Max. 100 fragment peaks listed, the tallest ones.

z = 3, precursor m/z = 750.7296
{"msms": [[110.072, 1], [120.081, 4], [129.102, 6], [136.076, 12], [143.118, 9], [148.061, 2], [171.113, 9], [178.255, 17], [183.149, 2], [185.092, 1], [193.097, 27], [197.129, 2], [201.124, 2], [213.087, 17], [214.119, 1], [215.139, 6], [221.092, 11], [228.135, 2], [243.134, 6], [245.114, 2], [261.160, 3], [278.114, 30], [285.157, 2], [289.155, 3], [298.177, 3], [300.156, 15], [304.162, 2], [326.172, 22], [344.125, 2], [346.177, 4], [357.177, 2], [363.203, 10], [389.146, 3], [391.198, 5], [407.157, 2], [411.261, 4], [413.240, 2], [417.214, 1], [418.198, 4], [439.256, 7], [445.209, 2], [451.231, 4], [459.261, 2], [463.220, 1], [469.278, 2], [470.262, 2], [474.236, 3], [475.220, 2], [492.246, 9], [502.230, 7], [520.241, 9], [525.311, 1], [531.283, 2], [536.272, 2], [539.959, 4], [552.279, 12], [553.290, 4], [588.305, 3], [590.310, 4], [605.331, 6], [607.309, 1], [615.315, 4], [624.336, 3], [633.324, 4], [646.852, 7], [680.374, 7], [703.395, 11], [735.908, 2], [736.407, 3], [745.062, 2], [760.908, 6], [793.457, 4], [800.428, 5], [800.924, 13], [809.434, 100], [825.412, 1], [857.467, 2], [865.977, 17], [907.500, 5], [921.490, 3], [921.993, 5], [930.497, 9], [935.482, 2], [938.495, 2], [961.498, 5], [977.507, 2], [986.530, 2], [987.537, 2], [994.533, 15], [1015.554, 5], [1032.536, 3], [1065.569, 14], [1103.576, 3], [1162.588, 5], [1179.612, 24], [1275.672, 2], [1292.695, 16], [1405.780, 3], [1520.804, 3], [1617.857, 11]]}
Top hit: GYGLEIPDILNASNLKTFRE
ID confidence: very strong, 99%
Not ruled out: n/a
Mods: none
Chemical formula: C101H160N26O32
Precursor mass error: -1.0 ppm
Explained intensity: 82%
Cleavages seen: 18 of 19
Organism: Homo sapiens
Fragment annotation: 120.081 Imm-F, 136.076 Imm-Y, 143.118 GL-28 internal, 148.061 y1, 171.113 GL internal, 185.092 PD-28 internal, 193.097 a2, 213.087 PD internal, 215.139 LE-28 internal, 221.092 b2, 228.135 LN internal, 243.134 LE internal, 278.114 b3, 300.156 GLE internal, 304.162 y2, 326.172 IPD internal, 363.203 a4, 391.198 b4, 413.240 GLEI internal, 439.256 IPDI internal, 451.231 y3, 463.220 YGLE internal, 492.246 a5, 502.230 b5-18, 520.241 b5, 552.279 y4, 590.310 y10(2+), 605.331 a6, 615.315 b6-18, 624.336 PDILNA internal, 633.324 b6, 646.852 y11(2+), 680.374 y5, 703.395 y12(2+), 745.062 precursor-17(3+), 760.908 y13(2+), 793.457 y6, 800.428 y14-18(2+), 800.924 y14-17(2+), 809.434 y14(2+), 857.467 y15-17(2+), 865.977 y15(2+), 907.500 y7, 921.490 y16-18(2+), 921.993 y16-17(2+), 930.497 y16(2+), 977.507 y8-17, 994.533 y8, 1015.554 y18(2+), 1065.569 y9, 1162.588 y10-17, 1179.612 y10, 1275.672 y11-17, 1292.695 y11, 1405.780 y12, 1520.804 y13, 1617.857 y14

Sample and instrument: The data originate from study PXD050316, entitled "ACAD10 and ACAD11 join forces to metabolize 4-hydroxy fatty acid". The sample material stems from Homo sapiens. The study examines how ACAD10 and ACAD11 metabolize 4-hydroxy fatty acids and how ACAD10 is internally cleaved during maturation. This dataset contains proteomic analysis of HA-tagged ACAD10 pulled down from HepG2 cells, used to map the internal cleavage site of ACAD10 by searching with trypsin or GluC (semi-specific) digestion settings. Sample conditions: material: cell lysate affinity pull-down; extract: anti-HA pull-down. Digestion was done with Glu-C. Fragmentation by HCD; spectra measured on Orbitrap Fusion Lumos.